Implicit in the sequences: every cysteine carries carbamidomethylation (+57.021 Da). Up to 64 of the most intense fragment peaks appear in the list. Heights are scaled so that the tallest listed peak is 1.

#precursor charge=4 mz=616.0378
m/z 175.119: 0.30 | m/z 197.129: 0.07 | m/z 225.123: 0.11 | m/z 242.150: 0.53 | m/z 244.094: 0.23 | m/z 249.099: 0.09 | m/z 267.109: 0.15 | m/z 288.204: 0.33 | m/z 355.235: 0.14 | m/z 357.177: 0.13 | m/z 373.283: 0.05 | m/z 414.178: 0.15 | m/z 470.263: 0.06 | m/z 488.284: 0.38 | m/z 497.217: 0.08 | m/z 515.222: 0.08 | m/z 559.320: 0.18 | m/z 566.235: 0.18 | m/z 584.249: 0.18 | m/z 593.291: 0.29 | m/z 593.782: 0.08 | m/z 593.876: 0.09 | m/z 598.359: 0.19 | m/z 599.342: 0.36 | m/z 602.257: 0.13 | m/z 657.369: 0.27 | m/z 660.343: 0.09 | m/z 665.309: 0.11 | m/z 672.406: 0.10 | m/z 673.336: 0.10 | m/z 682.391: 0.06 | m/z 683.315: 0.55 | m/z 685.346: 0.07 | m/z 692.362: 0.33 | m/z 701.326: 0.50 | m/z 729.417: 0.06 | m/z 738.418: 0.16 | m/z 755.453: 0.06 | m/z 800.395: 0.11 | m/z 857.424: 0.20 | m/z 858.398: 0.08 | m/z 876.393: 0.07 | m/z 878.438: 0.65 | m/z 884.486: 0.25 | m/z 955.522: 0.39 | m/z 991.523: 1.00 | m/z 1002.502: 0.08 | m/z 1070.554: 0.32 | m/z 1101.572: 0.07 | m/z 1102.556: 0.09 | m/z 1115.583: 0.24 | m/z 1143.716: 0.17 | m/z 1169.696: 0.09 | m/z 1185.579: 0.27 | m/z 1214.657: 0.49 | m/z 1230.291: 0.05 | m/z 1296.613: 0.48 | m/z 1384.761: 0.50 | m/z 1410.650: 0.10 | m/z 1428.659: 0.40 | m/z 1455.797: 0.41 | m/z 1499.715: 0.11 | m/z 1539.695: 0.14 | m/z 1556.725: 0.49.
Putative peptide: not identified

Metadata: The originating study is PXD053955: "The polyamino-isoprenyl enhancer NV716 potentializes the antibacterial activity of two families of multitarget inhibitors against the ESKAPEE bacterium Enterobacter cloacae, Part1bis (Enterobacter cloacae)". Taxonomy: Enterobacter cloacae. Sample conditions: strain: ATCC 23355; material: cell lysate; extract: streptavidin enrichment of click-labelled proteins. Protein cleavage by trypsin. Spectra from Q Exactive Plus. Processing: isotope clusters collapsed and converted to charge 1; other peaks left as measured.